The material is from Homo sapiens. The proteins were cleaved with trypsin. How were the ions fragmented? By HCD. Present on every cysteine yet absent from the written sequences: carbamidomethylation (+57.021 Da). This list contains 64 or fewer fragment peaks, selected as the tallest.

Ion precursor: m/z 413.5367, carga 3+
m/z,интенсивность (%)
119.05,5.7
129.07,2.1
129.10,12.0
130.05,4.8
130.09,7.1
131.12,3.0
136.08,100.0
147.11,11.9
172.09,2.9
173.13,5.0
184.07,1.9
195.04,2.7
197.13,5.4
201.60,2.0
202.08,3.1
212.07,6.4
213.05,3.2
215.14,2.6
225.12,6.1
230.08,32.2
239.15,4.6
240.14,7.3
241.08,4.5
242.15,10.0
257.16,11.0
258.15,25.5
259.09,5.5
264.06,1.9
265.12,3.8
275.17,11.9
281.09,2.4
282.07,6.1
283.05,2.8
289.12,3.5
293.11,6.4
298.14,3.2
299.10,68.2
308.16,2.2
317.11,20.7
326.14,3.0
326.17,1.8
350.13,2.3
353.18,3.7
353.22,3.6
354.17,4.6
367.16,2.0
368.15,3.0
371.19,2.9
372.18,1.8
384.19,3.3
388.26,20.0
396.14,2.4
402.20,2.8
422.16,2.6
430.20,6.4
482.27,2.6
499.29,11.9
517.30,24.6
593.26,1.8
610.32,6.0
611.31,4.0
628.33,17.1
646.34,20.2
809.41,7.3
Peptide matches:
* NDSIYEELQK 0.99
Modified residues: none | Calculated mass: 1237.5826 Da | Intensity explained: 81% | Observed mass: 1237.588 Da | Residues the ladder does not order: N1-D2
Interpreted peaks: 147.11 (y1 +K), 275.17 (y2 +Q), 388.26 (y3 +L), 517.30 (y4 +E), 646.34 (y5 +E), 809.41 (y6 +Y), 230.08 (b2 +ND), 317.11 (b3 +S), 430.20 (b4 +I), 593.26 (b5 +Y), 129.10 (y1-18), 130.09 (y1-17), 257.16 (y2-18), 258.15 (y2-17), 499.29 (y4-18), 628.33 (y5-18), 212.07 (b2-18), 213.05 (b2-17), 299.10 (b3-18), 202.08 (a2), 289.12 (a3), 402.20 (a4), 241.08 (int(EE-18)), 242.15 (int(LQ)), 259.09 (int(EE)), 265.12 (int(YE-28)), 293.11 (int(YE)), 353.18 (int(ELQ-18)), 354.17 (int(EEL-18)), 371.19 (int(ELQ)), 372.18 (int(EEL)), 422.16 (int(YEE)), 136.08 (imm. Y)